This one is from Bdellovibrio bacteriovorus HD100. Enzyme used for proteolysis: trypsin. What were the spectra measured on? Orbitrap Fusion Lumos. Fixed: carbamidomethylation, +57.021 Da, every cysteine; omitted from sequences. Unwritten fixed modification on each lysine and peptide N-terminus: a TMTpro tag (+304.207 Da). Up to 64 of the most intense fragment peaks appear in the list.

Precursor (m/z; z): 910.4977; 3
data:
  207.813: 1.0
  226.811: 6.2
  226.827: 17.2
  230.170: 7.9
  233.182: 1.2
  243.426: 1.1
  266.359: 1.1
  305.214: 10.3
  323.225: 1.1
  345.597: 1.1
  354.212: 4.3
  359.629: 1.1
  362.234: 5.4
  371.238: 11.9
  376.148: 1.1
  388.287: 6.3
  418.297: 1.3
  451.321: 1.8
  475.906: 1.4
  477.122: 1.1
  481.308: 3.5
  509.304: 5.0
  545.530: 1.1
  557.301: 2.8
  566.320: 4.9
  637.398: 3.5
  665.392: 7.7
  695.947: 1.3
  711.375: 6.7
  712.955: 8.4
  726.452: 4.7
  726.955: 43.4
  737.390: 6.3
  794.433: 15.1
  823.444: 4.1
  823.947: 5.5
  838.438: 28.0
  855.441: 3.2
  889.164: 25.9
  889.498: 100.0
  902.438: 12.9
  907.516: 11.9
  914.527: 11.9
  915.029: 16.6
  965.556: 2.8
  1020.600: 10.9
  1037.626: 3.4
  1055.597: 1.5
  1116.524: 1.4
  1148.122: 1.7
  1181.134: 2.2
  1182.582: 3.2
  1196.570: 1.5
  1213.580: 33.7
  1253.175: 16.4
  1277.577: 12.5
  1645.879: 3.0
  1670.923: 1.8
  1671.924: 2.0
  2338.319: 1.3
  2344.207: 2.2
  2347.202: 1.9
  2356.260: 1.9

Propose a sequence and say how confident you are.
GFGVELLKPYDTPM[Oxidation]GEPVR
ID confidence: 0.99

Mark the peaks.
cleaved tag = 305.214, y3-NH3+ = 354.212, b1+ = 362.234, y3+ = 371.238, int(PYD) = 376.148, a2+ = 481.308, b2+ = 509.304, y5+ = 557.301, b3+ = 566.320, a4+ = 637.398, b4+ = 665.392, b8++ = 726.955, y7-CH4SO+ = 737.390, b5+ = 794.433, y12-CH4SO++ = 823.444, y12-CH4SO++ M+1 = 823.947, y8-CH4SO+ = 838.438, y12++ = 855.441, precursor-CH4SO+++ = 889.164, b6-H2O+ = 889.498, y8+ = 902.438, b6+ = 907.516, b11++ = 914.527, b11++ M+1 = 915.029, b7+ = 1020.600, y10-CH4SO+ = 1116.524, y11-CH4SO+ = 1213.580, y11+ = 1277.577, y12-CH4SO+ = 1645.879

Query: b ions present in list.
b1, b2, b3, b4, b5, b6, b7, b8 and b11.

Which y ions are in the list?
y3, y5, y8, y11 and y12.